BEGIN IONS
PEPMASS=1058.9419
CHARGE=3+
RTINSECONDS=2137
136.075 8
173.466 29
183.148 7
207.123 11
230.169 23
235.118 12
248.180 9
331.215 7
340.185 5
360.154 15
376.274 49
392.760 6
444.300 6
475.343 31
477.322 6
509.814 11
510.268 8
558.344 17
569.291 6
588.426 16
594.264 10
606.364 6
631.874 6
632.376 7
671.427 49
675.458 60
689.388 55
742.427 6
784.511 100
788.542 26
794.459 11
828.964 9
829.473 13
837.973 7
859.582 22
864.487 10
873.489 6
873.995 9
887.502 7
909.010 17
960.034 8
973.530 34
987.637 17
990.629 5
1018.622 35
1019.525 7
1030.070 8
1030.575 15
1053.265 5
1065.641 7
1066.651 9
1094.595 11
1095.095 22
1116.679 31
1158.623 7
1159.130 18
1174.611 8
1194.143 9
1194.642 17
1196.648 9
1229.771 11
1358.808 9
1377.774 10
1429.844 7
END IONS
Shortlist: {"(tmt)-TINIIPHPFDPLSAAEIEQAISIVK(tmt)": "99%"}
Elemental formula: C141[13C]8H242N32[15N]2O41 | Calculated mass: 3173.8106 Da | Error: -2.1 ppm | Cleavages seen: 22 of 24 | Source protein: Amine oxidase (CTHT_0044710, G0S964) | Species: Chaetomium thermophilum | Precursor neutral mass: 3173.804 Da | Residues whose order the peaks leave open: P6-H7, P11-L12
Assigned peaks:
- internal-PH-28, 207.123
- intact tag, 230.169
- internal-PH, 235.118
- b1, 331.215
- internal-PFD, 360.154
- y1, 376.274
- b2, 444.300
- y2, 475.343
- b7(2+), 509.814
- b3, 558.344
- internal-PLSAAE, 569.291
- y3, 588.426
- internal-PHPFD, 594.264
- b9(2+), 631.874
- b9(2+) isotope, 632.376
- b4, 671.427
- y4, 675.458
- b10(2+), 689.388
- y12-17(2+), 742.427
- b5, 784.511
- y5, 788.542
- b12(2+), 794.459
- b13-18(2+), 828.964
- b13(2+), 837.973
- y6, 859.582
- b14-18(2+), 864.487
- b14(2+), 873.489
- b14(2+) isotope, 873.995
- b15(2+), 909.010
- b16(2+), 973.530
- y7, 987.637
- a7, 990.629
- b7, 1018.622
- b17(2+), 1030.070
- y17(2+), 1030.575
- prec-17(3+), 1053.265
- b18(2+), 1094.595
- b18(2+) isotope, 1095.095
- y8, 1116.679
- b19(2+), 1158.623
- b19(2+) isotope, 1159.130
- b20(2+), 1194.143
- b20(2+) isotope, 1194.642
- y9, 1229.771
- y10, 1358.808
- b10, 1377.774
- y11, 1429.844

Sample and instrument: Sample: Thermochaetoides thermophila. Recorded for this sample: strain: CGMCC 3.17990; material: mycelium; medium: CCM medium; time: 3 days growth; temperature: 30, 50 and 55 °C mixed in one TMT set; fraction: 14. Digest: trypsin. Instrument: Q Exactive Plus, HCD.